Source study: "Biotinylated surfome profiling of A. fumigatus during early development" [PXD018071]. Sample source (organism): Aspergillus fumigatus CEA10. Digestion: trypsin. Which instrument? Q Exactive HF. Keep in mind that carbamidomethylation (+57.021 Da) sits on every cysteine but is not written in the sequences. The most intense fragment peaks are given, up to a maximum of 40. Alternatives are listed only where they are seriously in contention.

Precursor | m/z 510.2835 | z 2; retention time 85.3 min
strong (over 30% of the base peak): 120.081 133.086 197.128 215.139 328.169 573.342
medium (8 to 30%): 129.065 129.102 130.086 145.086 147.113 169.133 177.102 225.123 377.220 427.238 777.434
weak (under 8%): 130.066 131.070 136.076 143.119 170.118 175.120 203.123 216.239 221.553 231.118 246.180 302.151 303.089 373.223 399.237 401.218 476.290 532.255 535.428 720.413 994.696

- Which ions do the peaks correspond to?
  - 147.113: y1 +K
- 246.180: y2 +V
- 377.220: y3 +M
- 476.290: y4 +V
- 573.342: y5 +P
- 720.413: y6 +F
- 777.434: y7 +G
- 129.102: y1-H2O
- 130.086: y1-NH3
- 225.123: b2-H2O
- 215.139: a2
- 169.133: int PV-CO
- 197.128: int PV
- 203.123: int VM-CO
- 231.118: int VM
- 302.151: int GFP
- 328.169: int PVM
- 401.218: int GFPV
- 427.238: int PVMV
- 120.081: imm. F

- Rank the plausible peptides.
  1. EIGFPVMVK (99%)

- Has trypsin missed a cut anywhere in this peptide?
  No missed cleavages.

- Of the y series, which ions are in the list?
  y1, y2, y3, y4, y5, y6 and y7.

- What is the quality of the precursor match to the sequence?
  Calculation gives m/z 510.2833, hence an error of +0.3 ppm.

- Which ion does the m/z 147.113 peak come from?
  m/z 147.113 is identified as y1, representing the last residue (K), charge 1+.